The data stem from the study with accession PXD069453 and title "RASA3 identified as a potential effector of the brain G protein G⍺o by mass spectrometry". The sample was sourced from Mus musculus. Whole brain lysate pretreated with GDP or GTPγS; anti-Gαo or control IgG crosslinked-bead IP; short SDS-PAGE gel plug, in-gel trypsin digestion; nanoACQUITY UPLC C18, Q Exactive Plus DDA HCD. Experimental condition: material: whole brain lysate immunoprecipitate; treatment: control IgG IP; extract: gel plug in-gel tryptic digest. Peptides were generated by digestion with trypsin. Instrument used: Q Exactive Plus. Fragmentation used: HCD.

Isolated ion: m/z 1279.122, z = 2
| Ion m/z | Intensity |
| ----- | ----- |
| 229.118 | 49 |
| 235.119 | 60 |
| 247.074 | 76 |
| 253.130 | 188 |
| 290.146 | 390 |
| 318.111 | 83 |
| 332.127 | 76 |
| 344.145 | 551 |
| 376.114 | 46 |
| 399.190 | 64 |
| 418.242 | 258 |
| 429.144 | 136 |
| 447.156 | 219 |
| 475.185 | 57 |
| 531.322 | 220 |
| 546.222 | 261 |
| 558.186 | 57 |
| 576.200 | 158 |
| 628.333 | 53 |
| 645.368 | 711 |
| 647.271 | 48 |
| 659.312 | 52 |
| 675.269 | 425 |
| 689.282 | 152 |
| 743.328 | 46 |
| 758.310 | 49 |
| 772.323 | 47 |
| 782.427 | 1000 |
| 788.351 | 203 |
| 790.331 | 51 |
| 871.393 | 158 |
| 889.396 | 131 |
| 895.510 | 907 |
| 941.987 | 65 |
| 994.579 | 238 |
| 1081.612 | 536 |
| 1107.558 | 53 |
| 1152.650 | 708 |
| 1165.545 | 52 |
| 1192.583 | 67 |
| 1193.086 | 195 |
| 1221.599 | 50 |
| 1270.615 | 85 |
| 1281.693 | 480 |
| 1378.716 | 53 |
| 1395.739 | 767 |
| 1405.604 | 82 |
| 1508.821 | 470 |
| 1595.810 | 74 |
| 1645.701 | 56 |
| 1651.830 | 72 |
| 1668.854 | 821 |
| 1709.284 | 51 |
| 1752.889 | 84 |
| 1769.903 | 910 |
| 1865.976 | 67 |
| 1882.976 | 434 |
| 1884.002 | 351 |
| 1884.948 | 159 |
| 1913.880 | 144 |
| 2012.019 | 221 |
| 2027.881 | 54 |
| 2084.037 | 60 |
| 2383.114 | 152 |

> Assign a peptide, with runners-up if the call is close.
VEDMAELTC(cam)LNEASVLHNLKDR - 0.99

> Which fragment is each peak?
290.15 [y2], 418.24 [y3], 531.32 [y4], 645.37 [y5], 782.43 [y6], 895.51 [y7], 994.58 [y8], 1081.61 [y9], 1152.65 [y10], 1281.69 [y11], 1395.74 [y12], 1508.82 [y13], 1668.85 [y14], 1769.90 [y15], 1882.98 [y16], 941.99 [y16++], 2012.02 [y17], 1107.56 [y19++], 229.12 [b2], 344.15 [b3], 475.19 [b4], 546.22 [b5], 675.27 [b6], 788.35 [b7], 889.40 [b8], 1405.60 [b12], 2383.11 [b21], 628.33 [y5-NH3], 1378.72 [y12-NH3], 1651.83 [y14-NH3], 1752.89 [y15-NH3], 1865.98 [y16-NH3], 871.39 [b8-H2O], 1645.70 [b15-NH3], 647.27 [a6], 1270.62 [parent-NH3++], 247.07 [internal DM], 318.11 [internal DMA], 332.13 [internal MAE], 376.11 [internal EDM], 447.16 [internal EDMA]

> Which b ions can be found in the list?
b2, b3, b4, b5, b6, b7, b8, b12 and b21.

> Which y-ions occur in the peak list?
y2, y3, y4, y5, y6, y7, y8, y9, y10, y11, y12, y13, y14, y15, y16, y17 and y19.

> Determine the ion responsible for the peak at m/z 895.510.
Peak m/z 895.510 -> y7: the last 7 residues (LHNLKDR), charge 1+.